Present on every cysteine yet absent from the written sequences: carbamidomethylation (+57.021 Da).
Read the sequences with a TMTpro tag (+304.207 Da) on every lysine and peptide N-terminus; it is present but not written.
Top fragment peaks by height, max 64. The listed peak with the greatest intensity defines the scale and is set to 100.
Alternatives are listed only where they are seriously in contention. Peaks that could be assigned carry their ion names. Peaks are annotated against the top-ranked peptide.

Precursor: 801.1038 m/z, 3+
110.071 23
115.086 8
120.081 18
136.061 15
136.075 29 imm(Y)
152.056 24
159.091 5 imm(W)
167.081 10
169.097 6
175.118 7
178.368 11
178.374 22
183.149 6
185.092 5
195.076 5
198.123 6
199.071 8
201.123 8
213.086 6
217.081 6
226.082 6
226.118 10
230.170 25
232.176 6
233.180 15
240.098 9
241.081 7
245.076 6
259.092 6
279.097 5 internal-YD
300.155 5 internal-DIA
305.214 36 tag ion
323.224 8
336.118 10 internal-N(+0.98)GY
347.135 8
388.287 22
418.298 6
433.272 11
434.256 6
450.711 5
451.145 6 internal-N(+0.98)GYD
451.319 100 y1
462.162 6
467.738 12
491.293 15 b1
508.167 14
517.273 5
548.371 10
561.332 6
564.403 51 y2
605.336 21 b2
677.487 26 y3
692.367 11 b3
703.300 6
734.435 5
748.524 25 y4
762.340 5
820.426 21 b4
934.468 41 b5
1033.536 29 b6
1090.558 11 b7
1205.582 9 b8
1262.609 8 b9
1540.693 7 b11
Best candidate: WNSQNVGN(+0.98)GYDIALIK
Estimated confidence: 0.98
Monoisotopic mass: 2400.2935 Da; Mass error: -1.6 ppm; Intensity explained: 53%; Cleavages seen: 14 of 15; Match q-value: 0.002; Protein: Chymotrypsin-like elastase family member 2A (Cela2a, P05208); Order not shown by the fragments: Y10-D11

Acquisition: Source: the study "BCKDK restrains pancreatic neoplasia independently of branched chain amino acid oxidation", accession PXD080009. The sample derives from Mus musculus. The sample: material: pancreas tissue; extract: phosphopeptide enrichment (Fe-NTA). Proteins were proteolysed with trypsin. Instrument used: Orbitrap Fusion Lumos. Fragmentation used: HCD.